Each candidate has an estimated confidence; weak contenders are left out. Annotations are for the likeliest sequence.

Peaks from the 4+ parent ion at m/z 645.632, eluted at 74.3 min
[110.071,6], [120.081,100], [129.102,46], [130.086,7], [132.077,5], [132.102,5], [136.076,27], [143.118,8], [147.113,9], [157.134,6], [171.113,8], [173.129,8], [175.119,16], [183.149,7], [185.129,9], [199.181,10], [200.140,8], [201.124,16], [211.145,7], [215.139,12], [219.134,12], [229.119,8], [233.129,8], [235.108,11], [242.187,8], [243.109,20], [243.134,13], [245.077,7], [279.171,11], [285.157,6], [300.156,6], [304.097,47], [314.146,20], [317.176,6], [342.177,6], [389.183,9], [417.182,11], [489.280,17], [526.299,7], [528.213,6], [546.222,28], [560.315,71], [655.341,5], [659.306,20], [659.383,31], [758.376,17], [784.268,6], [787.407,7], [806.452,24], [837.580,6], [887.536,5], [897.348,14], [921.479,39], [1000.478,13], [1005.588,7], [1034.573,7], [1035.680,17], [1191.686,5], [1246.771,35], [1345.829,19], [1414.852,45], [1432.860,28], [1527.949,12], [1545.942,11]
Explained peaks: 175.119 y1 +R | 489.280 y4 +NLS | 560.315 y5 +A | 659.383 y6 +V | 806.452 y7 +F | 921.479 y8 +D | 1034.573 y9 +I | 242.187 b2 +LK | 1035.680 b10 | 1246.771 b12 +PN | 1345.829 b13 +V | 1432.860 b14 +S | 1545.942 b15 +L | 887.536 b17²⁺ +ID | 1414.852 b14-H2O | 1527.949 b15-H2O | 143.118 int(GL-CO) | 157.134 int(LA-CO) | 171.113 int(GL) | 173.129 int(SL-CO) | 185.129 int(LA) | 201.124 int(SL) | 229.119 int(ID) | 285.157 int(VAN) | 120.081 immonium F
Top hit: LKGLAVRVPTPNVSLIDFVANLSR - 98%
Modified residues: none
Calculated mass: 2578.4959 Da
Share of listed intensity explained: 54%
Bond coverage: 12 of 23
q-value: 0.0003
Measured neutral mass: 2578.499 Da

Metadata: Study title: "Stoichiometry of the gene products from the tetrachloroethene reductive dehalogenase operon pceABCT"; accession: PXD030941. Proteolytic enzyme: trypsin. Measurements were performed with Orbitrap Exploris 480 as the instrument.